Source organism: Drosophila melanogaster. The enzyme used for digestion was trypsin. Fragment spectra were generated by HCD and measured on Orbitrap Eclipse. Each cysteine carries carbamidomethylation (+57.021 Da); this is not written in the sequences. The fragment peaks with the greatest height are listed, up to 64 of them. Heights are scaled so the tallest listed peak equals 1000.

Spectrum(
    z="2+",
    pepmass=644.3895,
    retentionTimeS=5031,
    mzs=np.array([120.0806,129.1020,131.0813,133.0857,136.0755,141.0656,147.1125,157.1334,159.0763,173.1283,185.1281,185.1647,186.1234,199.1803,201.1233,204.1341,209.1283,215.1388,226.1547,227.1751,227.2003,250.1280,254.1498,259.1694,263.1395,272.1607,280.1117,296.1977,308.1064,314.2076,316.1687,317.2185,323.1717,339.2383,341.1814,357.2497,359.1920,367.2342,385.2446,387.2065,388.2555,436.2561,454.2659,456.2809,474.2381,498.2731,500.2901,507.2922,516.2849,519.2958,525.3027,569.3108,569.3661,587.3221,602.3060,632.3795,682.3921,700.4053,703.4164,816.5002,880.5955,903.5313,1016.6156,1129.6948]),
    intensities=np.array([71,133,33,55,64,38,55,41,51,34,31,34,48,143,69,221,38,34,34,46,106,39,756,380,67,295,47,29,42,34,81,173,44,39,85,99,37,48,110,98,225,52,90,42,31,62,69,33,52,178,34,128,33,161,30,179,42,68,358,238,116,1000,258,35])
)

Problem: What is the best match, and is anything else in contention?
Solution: GTLISLALMAIGK - 99%

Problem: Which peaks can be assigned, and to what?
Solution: 129.1020 (y1-H2O+) | 131.0813 (a2+) | 141.0656 (b2-H2O+) | 147.1125 (y1+) | 157.1334 (int LA-CO) | 159.0763 (b2+) | 173.1283 (int IS-CO) | 185.1281 (int LA) | 186.1234 (y2-H2O+) | 199.1803 (int LI-CO) | 201.1233 (int IS) | 204.1341 (y2+) | 215.1388 (int TL) | 227.1751 (int LI) | 254.1498 (b3-H2O+) | 272.1607 (b3+) | 296.1977 (int LIS-H2O) | 314.2076 (int LIS) | 316.1687 (int ALM) | 317.2185 (y3+) | 357.2497 (a4+) | 367.2342 (b4-H2O+) | 385.2446 (b4+) | 387.2065 (int ALMA) | 388.2555 (y4+) | 454.2659 (b5-H2O+) | 519.2958 (y5+) | 632.3795 (y6+) | 703.4164 (y7+) | 816.5002 (y8+) | 903.5313 (y9+) | 1016.6156 (y10+) | 1129.6948 (y11+)